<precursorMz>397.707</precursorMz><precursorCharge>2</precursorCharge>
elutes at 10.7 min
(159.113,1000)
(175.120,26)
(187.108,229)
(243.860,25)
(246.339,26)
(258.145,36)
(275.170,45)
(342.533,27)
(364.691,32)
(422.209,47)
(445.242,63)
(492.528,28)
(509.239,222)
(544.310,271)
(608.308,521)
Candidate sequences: {"SVVSM(ox)QK": "99%"}
Modified residues: oxidation on M5; Formula: C32H59N9O12S; Calculated monoisotopic mass: 793.4004 Da; Matched intensity: 94%; Protein's organism: Aquifex aeolicus; Order not shown by the fragments: S1-V2, Q6-K7
Peak identities:
m/z 159.113: a2
m/z 187.108: b2
m/z 258.145: y2-17
m/z 275.170: y2
m/z 422.209: y3
m/z 445.242: y4-64
m/z 509.239: y4
m/z 544.310: y5-64
m/z 608.308: y5

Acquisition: Sample source (organism): Aquifex aeolicus. Experimental condition: strain: VF5; material: cells; medium: SME mineral medium with thiosulfate under H2/CO2; time: late exponential phase; extract: total protein extract (5% SDS), S-Trap digestion. Enzyme used for proteolysis: trypsin. Spectra were recorded on Q Exactive using HCD fragmentation.